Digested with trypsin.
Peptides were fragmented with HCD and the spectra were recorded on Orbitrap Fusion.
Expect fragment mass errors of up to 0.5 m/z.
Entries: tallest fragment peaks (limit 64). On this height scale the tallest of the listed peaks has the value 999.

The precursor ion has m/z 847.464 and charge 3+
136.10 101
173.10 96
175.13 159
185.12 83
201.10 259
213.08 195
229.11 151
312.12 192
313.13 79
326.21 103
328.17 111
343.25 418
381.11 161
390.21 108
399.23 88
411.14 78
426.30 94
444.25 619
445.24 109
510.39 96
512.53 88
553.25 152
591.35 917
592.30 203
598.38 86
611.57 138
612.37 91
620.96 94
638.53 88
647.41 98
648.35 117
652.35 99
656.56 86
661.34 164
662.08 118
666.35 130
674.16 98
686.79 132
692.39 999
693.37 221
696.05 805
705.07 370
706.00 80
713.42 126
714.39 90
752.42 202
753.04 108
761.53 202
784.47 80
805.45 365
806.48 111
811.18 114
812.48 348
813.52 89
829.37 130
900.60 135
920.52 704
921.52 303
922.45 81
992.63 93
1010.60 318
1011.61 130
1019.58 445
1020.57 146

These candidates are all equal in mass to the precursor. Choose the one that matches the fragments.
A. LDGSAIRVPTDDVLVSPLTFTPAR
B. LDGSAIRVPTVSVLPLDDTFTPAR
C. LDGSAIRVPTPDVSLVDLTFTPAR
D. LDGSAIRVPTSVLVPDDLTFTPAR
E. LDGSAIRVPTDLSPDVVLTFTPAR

Select C (LDGSAIRVPTPDVSLVDLTFTPAR). Matches among the b and y ions: 12 for A, 15 for B, 19 for C, 16 for D and 12 for E.

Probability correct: 0.99
Matched peaks: 175.13 [y1], 201.10 [a2], 229.11 [b2], 326.21 [y3-17], 343.25 [y3], 426.30 [y4-18 or b5-18], 444.25 [y4 or b5], 510.39 [y9(2+)], 591.35 [y5], 592.30 [y5 M+1], 652.35 [b13-18(2+)], 661.34 [b13(2+)], 692.39 [y6], 693.37 [y6 M+1], 696.05 [b14-18(2+)], 705.07 [b14(2+)], 713.42 [b7], 752.42 [b15-18(2+) or y21(3+)], 761.53 [b15(2+)], 784.47 [a8], 805.45 [y7], 806.48 [y7 M+1], 811.18 [b16(2+)], 812.48 [b8], 813.52 [b8 M+1], 920.52 [y8], 921.52 [y8 M+1], 992.63 [y18(2+) or b10-18], 1010.60 [b10], 1011.61 [b10 M+1], 1019.58 [y9], 1020.57 [y9 M+1]